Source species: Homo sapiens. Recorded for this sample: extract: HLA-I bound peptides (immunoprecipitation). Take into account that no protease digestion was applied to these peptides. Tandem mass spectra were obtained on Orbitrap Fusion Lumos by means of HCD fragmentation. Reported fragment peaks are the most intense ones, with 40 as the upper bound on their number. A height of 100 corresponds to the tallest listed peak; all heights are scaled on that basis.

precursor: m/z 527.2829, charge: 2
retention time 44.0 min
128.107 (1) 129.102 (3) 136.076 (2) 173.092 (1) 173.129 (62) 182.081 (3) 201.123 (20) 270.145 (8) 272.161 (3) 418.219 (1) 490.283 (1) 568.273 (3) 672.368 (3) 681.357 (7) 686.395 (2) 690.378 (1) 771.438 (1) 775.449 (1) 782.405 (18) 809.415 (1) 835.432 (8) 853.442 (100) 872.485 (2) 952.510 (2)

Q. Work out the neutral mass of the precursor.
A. M = (m/z − 1.00728) × 2 = 1052.551 Da.

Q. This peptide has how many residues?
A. Length: 9 residues.

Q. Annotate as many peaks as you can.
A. 182.08 -> y1 | 568.27 -> y4 | 681.36 -> y5 | 782.41 -> y6 | 853.44 -> y7 | 952.51 -> y8 | 201.12 -> b2 | 272.16 -> b3 | 771.44 -> b7 | 872.49 -> b8 | 835.43 -> y7-18 | 418.22 -> y7-18^2+ | 173.13 -> a2 | 173.09 -> int AT | 136.08 -> immonium Y

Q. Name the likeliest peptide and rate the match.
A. TVATLRETY
Confidence in the match: 0.99
Other candidates: none

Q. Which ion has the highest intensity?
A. Identity of m/z 853.442: y7 - the last 7 residues (ATLRETY), charge 1+.

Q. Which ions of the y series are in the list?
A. y1, y4, y5, y6, y7 and y8.

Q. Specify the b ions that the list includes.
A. b2, b3, b7 and b8.